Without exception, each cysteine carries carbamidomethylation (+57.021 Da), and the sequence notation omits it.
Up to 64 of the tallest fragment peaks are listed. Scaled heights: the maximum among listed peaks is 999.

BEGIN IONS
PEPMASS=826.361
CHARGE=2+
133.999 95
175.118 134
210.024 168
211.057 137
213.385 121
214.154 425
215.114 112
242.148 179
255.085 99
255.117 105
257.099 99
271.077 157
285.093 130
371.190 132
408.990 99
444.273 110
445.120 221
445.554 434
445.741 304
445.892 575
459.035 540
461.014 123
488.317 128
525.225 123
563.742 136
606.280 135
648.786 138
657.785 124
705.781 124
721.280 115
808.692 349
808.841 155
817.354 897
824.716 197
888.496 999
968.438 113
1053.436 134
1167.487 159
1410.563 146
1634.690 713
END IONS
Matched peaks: 175.12 y1+ +R, 606.28 y5+, 1053.44 y10+, 1167.49 y12+ +GG, 1410.56 y14+ +EN, 705.78 y14++, 242.15 b2+ +QL, 371.19 b3+ +E, 525.23 b5-NH3+, 214.15 a2+, 817.35 p-H2O++
Likeliest peptide: QLENGGGSSSESQTDR 0.90
Explained intensity: 28%
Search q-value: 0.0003
Species: Mus musculus
Precursor neutral mass: 1650.707 Da
Residues the ladder does not order: Q1-L2, G7-E11, S12-D15

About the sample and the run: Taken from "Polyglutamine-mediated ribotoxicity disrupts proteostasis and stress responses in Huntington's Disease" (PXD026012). The study covers Homo sapiens and Mus musculus. Recorded for this sample: method: HCD, Orbitrap MS/MS peak list (MaxQuant). Proteins were digested with trypsin. The software merged each recognised isotope cluster into one peak at charge 1.